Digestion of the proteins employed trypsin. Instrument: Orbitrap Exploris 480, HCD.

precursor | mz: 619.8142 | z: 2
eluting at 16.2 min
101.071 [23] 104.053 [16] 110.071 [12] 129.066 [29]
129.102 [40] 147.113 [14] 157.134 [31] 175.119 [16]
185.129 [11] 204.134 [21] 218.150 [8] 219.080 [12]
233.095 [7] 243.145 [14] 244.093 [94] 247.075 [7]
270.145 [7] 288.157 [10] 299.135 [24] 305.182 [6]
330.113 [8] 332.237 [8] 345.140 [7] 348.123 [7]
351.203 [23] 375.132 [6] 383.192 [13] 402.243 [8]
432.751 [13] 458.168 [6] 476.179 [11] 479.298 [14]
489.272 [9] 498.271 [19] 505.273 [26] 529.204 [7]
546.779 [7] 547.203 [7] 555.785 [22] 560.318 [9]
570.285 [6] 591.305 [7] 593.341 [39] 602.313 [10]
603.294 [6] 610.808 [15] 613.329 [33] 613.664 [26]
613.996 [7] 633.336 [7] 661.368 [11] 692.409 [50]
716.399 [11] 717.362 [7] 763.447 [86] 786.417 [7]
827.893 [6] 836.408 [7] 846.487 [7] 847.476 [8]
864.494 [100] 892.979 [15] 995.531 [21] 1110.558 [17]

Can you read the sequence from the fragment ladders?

The neutral mass calculated from the precursor m/z 619.8142 and charge 2+ is 1237.614 Da.

y ions, from the C-terminus, starting at water plus a proton (19.018):
y1 147.113: +128.095 = K
y2 204.134: +57.021 = G
y3 351.203: +147.069 = F
y4 479.298: +128.095 = K
y5 593.341: +114.043 = N
y6 692.409: +99.068 = V
y7 763.447: +71.038 = A
y8 864.494: +101.047 = T
y9 995.531: +131.037 = M
y10 1110.558: +115.027 = D
Delta (MH+ - last y): 128.06 = a gap (could be Q, or A + G, in either order)

Take a proton (1.007) as the start and read the b series from the N-terminus:
b? 129.066: +128.059 = a gap (could be Q, or A + G, in either order)
b? 244.093: +115.027 = D
b? 375.132: +131.039 = M
b? 476.179: +101.047 = T

Together the steps give <128.059>DMTAVNKFGK, with each open stretch written as its mass.

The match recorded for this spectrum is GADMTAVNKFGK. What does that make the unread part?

Gap 128.059 -> GA (128.059)
Peptide mass: 1237.613 Da (calculated).

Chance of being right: 99%
Explained peaks: 101.071 = a2, 104.053 = immonium M, 129.066 = b2, 129.102 = y1-H2O, 147.113 = y1, 204.134 = y2, 219.080 = int DM-CO, 233.095 = int MT, 243.145 = int NK, 244.093 = b3, 247.075 = int DM, 330.113 = int DMT-H2O, 348.123 = int DMT, 351.203 = y3, 375.132 = b4, 432.751 = y8++, 458.168 = b5-H2O, 476.179 = b5, 479.298 = y4, 498.271 = y9++, 529.204 = b6-H2O, 546.779 = y10-H2O++, 555.785 = y10++, 591.305 = y11++, 593.341 = y5, 610.808 = p-H2O++, 692.409 = y6, 763.447 = y7, 846.487 = y8-H2O, 847.476 = y8-NH3, 864.494 = y8, 995.531 = y9, 1110.558 = y10